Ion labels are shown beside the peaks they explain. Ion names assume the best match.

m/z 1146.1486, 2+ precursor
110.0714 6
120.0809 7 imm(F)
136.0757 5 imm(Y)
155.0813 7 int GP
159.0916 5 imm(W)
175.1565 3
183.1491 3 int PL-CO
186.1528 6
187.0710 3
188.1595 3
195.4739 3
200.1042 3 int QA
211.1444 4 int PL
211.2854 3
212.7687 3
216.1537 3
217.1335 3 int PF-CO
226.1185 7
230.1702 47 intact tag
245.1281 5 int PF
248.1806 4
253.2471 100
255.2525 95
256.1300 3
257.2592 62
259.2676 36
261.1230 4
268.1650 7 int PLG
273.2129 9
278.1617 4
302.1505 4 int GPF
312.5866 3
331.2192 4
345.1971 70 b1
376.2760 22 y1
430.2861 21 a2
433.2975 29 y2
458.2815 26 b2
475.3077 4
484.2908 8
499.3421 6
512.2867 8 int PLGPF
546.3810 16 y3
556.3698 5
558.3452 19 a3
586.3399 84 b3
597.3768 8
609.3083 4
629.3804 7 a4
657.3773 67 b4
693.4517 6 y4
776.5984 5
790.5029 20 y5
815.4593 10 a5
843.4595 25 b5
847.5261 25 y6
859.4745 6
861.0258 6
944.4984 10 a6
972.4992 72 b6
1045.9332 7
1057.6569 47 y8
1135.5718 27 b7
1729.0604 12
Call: [+229.1629]-DIQAWEYVPLGPFLGK[+229.1629] - 99%
Mods: a TMT 6/10/11-plex tag on the N-terminus and a TMT 6/10/11-plex tag on K16
Calculated monoisotopic mass: 2290.2767 Da
Precursor error: +2.6 ppm
Intensity explained: 62%
Bond coverage: 14 of 15
Source protein: Fumarylacetoacetase (KIW84_014811, A0A9D5BNZ5)
Location: 243-258
Protein's organism: Pisum sativum
Neutral mass: 2290.283 Da

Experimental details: Taxonomy: Lathyrus oleraceus subsp. oleraceus. Protein isolate from pea seeds, TMT labelling, fractionation into 8 fractions per plex, LC-MS/MS on Q Exactive. For digestion, trypsin was used. The instrument used was Q Exactive.